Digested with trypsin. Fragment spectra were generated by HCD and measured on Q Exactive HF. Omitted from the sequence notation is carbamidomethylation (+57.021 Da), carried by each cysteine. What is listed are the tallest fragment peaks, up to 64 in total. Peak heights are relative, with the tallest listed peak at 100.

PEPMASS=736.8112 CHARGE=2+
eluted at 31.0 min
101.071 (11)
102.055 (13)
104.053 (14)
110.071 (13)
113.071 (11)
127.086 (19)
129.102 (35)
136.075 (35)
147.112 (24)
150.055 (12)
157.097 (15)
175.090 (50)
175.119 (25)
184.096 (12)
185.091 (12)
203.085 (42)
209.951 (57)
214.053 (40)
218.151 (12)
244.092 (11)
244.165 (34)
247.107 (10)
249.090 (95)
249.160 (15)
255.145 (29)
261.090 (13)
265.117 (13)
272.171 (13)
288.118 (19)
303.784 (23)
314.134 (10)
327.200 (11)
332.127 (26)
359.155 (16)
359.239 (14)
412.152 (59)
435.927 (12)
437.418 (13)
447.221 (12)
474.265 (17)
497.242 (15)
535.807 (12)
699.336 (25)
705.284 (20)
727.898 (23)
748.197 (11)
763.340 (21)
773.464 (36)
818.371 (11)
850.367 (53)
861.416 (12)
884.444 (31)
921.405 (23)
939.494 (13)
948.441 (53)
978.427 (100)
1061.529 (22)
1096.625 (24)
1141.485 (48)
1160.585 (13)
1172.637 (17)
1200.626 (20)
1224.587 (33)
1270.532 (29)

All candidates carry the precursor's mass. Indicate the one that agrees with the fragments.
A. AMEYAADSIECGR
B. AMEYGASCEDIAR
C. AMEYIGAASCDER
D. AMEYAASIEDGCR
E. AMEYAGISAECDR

Final answer: B, AMEYGASCEDIAR. Per candidate, the matched b and y ions number 6 for A, 11 for B, 6 for C, 6 for D and 7 for E.

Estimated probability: 99%
Ions assigned: Imm-E (102.055), Imm-M (104.053), Imm-Y (136.075), a2 (175.090), y1 (175.119), b2 (203.085), b3 (332.127), y3 (359.239), y4 (474.265), y6 (763.340), y7 (850.367), y8 (921.405), y9 (978.427), y10 (1141.485), y11 (1270.532)